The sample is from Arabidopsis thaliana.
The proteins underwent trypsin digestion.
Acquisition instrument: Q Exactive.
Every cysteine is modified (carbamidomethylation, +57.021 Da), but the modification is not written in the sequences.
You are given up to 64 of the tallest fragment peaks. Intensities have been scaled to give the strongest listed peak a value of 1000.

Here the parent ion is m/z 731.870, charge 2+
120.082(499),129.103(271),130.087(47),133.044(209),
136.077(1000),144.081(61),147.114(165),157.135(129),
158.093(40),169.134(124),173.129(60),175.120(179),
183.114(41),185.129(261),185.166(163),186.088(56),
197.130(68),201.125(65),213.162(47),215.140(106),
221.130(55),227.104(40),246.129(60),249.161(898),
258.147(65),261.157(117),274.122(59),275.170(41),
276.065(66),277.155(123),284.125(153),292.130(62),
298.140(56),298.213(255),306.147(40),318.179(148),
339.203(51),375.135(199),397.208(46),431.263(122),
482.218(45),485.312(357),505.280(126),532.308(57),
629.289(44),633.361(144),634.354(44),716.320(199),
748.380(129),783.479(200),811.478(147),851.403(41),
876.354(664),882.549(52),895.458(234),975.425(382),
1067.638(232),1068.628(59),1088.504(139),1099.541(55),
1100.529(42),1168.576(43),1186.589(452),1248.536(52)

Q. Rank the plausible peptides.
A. YISGFFDTTIGNK [0.99]

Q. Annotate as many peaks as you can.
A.
m/z 147.11: y1
m/z 261.16: y2
m/z 318.18: y3
m/z 431.26: y4
m/z 532.31: y5
m/z 633.36: y6
m/z 748.38: y7
m/z 895.46: y8
m/z 1099.54: y10
m/z 1186.59: y11
m/z 277.16: b2
m/z 129.10: y1-H2O
m/z 130.09: y1-NH3
m/z 1168.58: y11-H2O
m/z 249.16: a2
m/z 173.13: int. IS-CO
m/z 183.11: int. IS-H2O
m/z 197.13: int. TI-H2O
m/z 201.13: int. IS
m/z 215.14: int. TI
m/z 258.15: int. ISG
m/z 274.12: int. SGF-H2O
m/z 292.13: int. SGF
m/z 120.08: immonium F
m/z 136.08: immonium Y

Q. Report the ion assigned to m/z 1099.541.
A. It is y10 at m/z 1099.541: the last 10 residues (GFFDTTIGNK), charge 1+.

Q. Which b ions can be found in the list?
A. b2.

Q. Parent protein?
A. Probable bifunctional methylthioribulose-1-phosphate dehydratase/enolase-phosphatase E1 (At5g53850, Q9FN41), residues 428 to 440; the same sequence is also encoded elsewhere (other genes: 3).